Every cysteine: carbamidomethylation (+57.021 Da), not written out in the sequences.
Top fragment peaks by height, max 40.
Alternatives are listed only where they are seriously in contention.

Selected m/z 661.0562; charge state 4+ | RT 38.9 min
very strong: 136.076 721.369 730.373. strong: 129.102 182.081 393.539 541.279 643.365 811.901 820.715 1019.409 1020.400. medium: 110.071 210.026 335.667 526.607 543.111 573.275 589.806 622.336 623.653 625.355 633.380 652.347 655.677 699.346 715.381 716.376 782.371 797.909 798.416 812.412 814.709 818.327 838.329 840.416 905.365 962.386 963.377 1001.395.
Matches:
1. GNSRSAPPTRGPPPSYGGSSRYDDY: 90%
Modified residues: none | Elemental formula: C112H165N35O40 | Bond coverage: 11 of 24 | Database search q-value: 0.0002 | Protein match: RNA-binding motif protein, X chromosome (RBMX, P38159) | Taxon: Homo sapiens | Order not fixed by the main ion series: G1-A6, P8-G11, P13-S15, S20-D23
Explained peaks:
* 182.081 = y1
* 818.327 = y6
* 905.365 = y7
* 962.386 = y8
* 1019.409 = y9
* 573.275 = b6
* 335.667 = b7++
* 541.279 = b11++
* 589.806 = b12++
* 393.539 = b12+++
* 730.373 = b15++
* 811.901 = b16++
* 840.416 = b17++
* 782.371 = b23+++
* 820.715 = b24+++
* 1001.395 = y9-H2O
* 721.369 = b15-H2O++
* 136.076 = immonium Y

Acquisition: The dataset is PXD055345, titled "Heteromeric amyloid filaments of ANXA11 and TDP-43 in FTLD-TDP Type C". Origin (species): Homo sapiens. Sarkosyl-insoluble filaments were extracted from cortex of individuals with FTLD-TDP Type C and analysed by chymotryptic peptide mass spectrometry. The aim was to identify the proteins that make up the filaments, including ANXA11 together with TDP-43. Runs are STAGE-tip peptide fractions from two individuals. Conditions of this sample: material: prefrontal cortex, sarkosyl-insoluble filament extract; clinical group: FTLD-TDP type C; extract: sarkosyl-insoluble, chymotrypsin digest; fraction: 4. The protease here was chymotrypsin. Instrument and fragmentation method: Q Exactive Plus, HCD.